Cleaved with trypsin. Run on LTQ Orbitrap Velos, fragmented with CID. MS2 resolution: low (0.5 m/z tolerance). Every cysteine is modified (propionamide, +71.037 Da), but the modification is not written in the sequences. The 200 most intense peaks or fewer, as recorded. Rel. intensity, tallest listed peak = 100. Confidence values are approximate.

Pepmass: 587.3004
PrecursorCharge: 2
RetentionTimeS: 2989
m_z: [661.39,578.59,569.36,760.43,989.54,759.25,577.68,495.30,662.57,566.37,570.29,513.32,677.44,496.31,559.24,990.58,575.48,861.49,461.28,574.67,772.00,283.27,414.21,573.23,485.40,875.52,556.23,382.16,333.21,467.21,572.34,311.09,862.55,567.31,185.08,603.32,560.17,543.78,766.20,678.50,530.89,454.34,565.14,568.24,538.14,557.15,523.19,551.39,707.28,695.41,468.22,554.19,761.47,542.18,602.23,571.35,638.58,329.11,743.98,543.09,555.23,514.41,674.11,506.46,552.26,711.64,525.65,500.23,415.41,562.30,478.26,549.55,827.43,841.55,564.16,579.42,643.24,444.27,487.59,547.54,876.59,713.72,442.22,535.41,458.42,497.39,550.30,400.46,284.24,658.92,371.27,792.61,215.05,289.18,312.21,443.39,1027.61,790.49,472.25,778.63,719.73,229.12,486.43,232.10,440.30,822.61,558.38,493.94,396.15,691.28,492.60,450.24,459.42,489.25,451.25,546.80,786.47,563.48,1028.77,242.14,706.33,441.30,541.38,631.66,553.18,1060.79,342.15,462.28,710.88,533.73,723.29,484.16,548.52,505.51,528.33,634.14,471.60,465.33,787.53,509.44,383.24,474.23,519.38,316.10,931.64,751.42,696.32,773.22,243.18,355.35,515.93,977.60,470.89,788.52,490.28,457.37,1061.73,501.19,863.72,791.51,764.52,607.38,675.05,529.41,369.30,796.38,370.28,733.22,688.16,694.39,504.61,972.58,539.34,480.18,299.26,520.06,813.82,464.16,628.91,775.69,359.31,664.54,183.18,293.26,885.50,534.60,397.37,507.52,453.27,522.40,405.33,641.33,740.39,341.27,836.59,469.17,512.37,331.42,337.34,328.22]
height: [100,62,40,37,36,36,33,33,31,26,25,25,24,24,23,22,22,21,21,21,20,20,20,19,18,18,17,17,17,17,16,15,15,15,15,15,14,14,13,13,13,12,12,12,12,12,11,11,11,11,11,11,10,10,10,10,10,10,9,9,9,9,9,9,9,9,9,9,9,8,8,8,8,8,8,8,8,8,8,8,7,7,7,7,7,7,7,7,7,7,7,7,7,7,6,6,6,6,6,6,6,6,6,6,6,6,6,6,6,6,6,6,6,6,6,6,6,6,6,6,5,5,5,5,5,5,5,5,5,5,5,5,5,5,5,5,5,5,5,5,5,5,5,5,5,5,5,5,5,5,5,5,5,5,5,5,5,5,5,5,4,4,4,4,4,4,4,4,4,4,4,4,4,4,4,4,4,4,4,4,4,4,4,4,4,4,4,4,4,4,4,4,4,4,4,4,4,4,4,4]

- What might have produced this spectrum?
  1) LANDVAEQWK	99%

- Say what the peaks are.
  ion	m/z
b2	185.08
b3	299.26
y2	333.21
b4	414.21
y3	461.28
y3 isotope	462.28
y8^2+ or b5-H2O	495.30
b5	513.32
b5 isotope	514.41
y9^2+	530.89
b6-H2O	566.37
y4-H2O	572.34
precursor-H2O^2+	578.59
y5	661.39
y5 isotope	662.57
b7-H2O	695.41
y6	760.43
y6 isotope	761.47
y7	875.52
y7 isotope	876.59
y8	989.54
y8 isotope	990.58
b9	1027.61

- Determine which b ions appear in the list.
  b2, b3, b4, b5 and b9.

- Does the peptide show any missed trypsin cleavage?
  The peptide contains none.

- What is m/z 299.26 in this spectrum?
  m/z 299.26, ion b3, the first 3 residues (LAN), charge 1+.

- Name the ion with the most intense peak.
  Ion y5 is the peak at m/z 661.39: the last 5 residues (AEQWK), charge 1+.